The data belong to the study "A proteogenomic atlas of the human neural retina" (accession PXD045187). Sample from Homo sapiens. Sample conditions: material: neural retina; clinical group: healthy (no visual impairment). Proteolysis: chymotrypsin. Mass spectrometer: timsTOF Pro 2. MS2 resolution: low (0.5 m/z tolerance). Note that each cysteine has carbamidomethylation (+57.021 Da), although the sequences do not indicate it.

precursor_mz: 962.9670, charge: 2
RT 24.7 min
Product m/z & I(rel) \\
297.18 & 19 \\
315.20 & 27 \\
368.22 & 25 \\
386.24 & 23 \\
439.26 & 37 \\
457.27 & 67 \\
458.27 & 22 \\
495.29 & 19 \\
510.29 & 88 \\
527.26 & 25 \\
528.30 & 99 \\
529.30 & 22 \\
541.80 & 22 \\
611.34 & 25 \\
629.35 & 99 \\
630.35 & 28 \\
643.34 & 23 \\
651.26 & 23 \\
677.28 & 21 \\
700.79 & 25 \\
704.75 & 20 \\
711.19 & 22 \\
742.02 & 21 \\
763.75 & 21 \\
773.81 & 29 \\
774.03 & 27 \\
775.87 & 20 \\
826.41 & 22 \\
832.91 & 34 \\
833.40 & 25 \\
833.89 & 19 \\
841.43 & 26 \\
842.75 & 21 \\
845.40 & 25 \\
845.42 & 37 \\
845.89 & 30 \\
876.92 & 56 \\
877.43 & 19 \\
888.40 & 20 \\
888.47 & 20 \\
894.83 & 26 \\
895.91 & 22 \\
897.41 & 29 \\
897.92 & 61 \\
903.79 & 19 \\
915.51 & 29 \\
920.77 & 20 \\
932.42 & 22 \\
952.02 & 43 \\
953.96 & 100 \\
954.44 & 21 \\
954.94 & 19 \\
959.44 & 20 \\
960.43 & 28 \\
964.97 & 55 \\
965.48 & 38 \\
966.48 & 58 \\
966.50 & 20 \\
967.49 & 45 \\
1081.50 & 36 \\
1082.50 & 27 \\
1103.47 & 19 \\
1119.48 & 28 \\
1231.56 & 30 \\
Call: TAAAAAATSQDPEQHLTEL, very strong
Formula: C80H129N23O32
Calculated mass: 1923.9174 Da
Mass error: +1.1 ppm
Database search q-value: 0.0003
Source protein: COP9 signalosome complex subunit 7a (COPS7A, Q9UBW8)
Protein positions: 224-242
Species: Homo sapiens
Observed mass: 1923.919 Da
Residues the ladder does not order: T1-A2, S9-Q10, P12-L19
Annotated peaks:
| m/z | ion |
|---|---|
| 297.18 | b4-H2O |
| 315.20 | b4 |
| 368.22 | b5-H2O |
| 386.24 | b5 |
| 439.26 | b6-H2O |
| 457.27 | b6 |
| 458.27 | b6 isotope |
| 510.29 | b7-H2O |
| 528.30 | b7 |
| 529.30 | b7 isotope |
| 611.34 | b8-H2O |
| 629.35 | b8 |
| 630.35 | b8 isotope |
| 826.41 | b10-H2O |
| 841.43 | y16²⁺ |
| 876.92 | y17²⁺ |
| 953.96 | p-H2O²⁺ |
| 959.44 | b11 |
| 966.48 | y8 |
| 1081.50 | y9 |
| 1082.50 | y9 isotope |